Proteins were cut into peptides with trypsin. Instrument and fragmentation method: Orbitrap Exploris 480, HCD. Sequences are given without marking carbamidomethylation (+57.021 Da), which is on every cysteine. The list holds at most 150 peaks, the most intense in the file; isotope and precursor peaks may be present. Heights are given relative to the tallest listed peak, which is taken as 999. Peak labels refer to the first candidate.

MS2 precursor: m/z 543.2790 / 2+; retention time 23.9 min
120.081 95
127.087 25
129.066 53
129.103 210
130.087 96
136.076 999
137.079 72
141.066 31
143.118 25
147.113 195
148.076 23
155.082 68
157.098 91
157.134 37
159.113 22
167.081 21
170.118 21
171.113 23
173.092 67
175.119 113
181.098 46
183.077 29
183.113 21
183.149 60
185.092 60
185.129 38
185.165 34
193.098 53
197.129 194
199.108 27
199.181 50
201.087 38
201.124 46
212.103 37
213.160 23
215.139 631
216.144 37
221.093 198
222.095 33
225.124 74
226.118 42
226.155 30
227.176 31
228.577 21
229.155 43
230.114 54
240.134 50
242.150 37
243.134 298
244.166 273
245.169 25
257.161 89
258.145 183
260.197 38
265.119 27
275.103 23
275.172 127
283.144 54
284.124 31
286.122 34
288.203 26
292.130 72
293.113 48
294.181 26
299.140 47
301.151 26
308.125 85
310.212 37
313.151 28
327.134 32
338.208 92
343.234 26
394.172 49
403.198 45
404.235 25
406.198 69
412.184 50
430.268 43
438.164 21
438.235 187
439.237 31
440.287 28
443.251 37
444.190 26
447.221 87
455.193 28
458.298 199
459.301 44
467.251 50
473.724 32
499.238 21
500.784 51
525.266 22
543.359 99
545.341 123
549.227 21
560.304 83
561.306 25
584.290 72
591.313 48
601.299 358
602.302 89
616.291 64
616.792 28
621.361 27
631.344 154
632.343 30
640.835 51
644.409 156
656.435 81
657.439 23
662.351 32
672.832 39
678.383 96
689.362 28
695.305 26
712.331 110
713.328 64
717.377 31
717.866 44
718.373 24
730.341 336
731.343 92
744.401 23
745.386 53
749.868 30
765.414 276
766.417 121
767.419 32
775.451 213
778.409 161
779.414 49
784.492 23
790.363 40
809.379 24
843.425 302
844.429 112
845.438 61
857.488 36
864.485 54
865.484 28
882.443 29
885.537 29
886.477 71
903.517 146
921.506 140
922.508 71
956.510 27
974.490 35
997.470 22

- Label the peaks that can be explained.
  147.11 y1, 275.17 y2, 438.24 y3, 601.30 y4, 301.15 y4^2, 730.34 y5, 843.43 y6, 956.51 y7, 243.13 b2, 129.10 y1-H2O, 130.09 y1-NH3, 257.16 y2-H2O, 258.15 y2-NH3, 712.33 y5-H2O, 225.12 b2-H2O, 338.21 b3-H2O, 467.25 b4-H2O, 215.14 a2, 199.18 int. LL-CO, 227.18 int. LL, 265.12 int. EY-CO, 275.10 int. EY-H2O, 292.13 int. YQ, 293.11 int. EY, 299.14 int. YY-CO, 327.13 int. YY, 406.20 int. LEY, 455.19 int. YYQ, 136.08 imm. Y, 137.08 imm. Y 13C, 216.14 a2 13C, 439.24 y3 13C, 602.30 y4 13C, 713.33 y5-H2O 13C, 731.34 y5 13C, 844.43 y6 13C, 845.44 y6 13C2

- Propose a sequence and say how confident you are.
  ELLEYYQK, 0.99

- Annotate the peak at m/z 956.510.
  Ion y7 is the peak at m/z 956.510: the last 7 residues (LLEYYQK), charge 1+.